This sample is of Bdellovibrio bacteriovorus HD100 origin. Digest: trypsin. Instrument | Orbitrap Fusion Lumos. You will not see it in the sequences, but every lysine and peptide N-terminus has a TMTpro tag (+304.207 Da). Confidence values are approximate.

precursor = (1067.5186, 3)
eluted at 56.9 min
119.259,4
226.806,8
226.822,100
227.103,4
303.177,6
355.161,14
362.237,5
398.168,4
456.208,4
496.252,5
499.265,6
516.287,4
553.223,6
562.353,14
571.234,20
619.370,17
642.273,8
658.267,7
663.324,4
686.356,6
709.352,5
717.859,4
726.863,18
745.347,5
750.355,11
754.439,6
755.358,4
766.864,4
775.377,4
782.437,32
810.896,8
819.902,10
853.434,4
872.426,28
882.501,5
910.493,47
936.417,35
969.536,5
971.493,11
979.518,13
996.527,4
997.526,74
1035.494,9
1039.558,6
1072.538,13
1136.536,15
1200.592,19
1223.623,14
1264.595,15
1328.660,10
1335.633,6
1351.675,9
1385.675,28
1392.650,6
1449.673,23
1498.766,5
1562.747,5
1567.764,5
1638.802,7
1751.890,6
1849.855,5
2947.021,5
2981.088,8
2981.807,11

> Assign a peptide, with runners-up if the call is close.
GSLGYQSPEQTDAIGGAGATVGESM[Oxidation]NVQR - 99%

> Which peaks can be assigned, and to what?
227.103 (internal-PE), 303.177 (y2), 355.161 (internal-PEQ), 362.237 (b1), 456.208 (internal-PEQT), 499.265 (y4-NH3), 516.287 (y4), 562.353 (b3), 571.234 (internal-PEQTD), 619.370 (b4), 642.273 (internal-PEQTDA), 663.324 (y5), 686.356 (y6-CH4SO), 750.355 (y6), 754.439 (a5), 782.437 (b5), 872.426 (y8-CH4SO), 882.501 (a6), 910.493 (b6), 936.417 (y8), 969.536 (a7), 971.493 (y9-CH4SO), 979.518 (b7-H2O), 997.526 (b7), 1035.494 (y9), 1072.538 (y10-CH4SO), 1136.536 (y10), 1200.592 (y12-CH4SO), 1223.623 (b9), 1264.595 (y12), 1328.660 (y14-CH4SO), 1335.633 (y13), 1351.675 (b10), 1385.675 (y15-CH4SO), 1392.650 (y14), 1449.673 (y15), 1498.766 (y16-CH4SO), 1562.747 (y16), 1567.764 (b12), 1638.802 (b13), 1751.890 (b14), 1849.855 (y19)

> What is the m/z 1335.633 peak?
The m/z 1335.633 peak is y13, meaning the last 13 residues (AGATVGESMNVQR), charge 1+.

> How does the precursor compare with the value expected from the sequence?
Calculation gives m/z 1067.5198, hence an error of -1.1 ppm.